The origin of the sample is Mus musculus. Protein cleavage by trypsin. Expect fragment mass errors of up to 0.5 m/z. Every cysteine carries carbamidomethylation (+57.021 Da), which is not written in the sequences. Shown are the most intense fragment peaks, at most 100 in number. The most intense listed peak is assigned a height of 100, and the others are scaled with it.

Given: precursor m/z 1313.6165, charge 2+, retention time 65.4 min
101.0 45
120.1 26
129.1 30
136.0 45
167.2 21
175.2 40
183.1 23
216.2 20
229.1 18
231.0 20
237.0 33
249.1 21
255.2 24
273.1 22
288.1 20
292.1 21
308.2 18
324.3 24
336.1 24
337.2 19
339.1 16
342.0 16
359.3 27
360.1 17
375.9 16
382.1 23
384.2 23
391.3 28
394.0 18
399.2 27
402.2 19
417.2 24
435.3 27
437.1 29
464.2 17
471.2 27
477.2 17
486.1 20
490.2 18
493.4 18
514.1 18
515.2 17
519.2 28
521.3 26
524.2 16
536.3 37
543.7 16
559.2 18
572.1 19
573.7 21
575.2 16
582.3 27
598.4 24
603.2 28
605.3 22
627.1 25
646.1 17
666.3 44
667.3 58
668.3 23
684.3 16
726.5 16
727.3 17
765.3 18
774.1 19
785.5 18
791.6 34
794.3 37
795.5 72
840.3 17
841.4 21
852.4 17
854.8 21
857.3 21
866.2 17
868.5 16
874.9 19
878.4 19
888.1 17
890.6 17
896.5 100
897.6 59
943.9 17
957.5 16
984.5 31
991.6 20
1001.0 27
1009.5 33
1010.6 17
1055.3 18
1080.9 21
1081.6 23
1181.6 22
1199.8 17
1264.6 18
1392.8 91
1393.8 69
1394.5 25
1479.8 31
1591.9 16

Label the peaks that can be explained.
175.2	y1 +R
288.1	y2 +L
435.3	y3 +F
536.3	y4 +T
667.3	y5 +M
795.5	y6 +Q
896.5	y7 +T
1009.5	y8 +I
1181.6	y10 +TA
1392.8	y12 +PN
1479.8	y13 +S
273.1	b3 +GSQ
521.3	b5 +FT
684.3	b6 +Y
417.2	y3-H2O
991.6	y8-H2O
255.2	b3-H2O
402.2	b4-H2O
666.3	b6-H2O
120.1	immonium F
136.0	immonium Y
668.3	y5 iso1
897.6	y7 iso1
1010.6	y8 iso1
1393.8	y12 iso1

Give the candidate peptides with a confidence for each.
GSQFTYGDYQSPNTAITQMTFLR
Est. probability: 99%
Competing matches: nothing close

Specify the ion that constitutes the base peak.
At m/z 896.5 the ion is y7, which denotes the last 7 residues (TQMTFLR), charge 1+.

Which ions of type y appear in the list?
y1, y2, y3, y4, y5, y6, y7, y8, y10, y12 and y13.

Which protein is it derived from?
Collagen alpha-2(V) chain (Col5a2, Q3U962), residues 1367 to 1389.

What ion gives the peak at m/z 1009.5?
m/z 1009.5 is labelled y8, which refers to the last 8 residues (ITQMTFLR), charge 1+.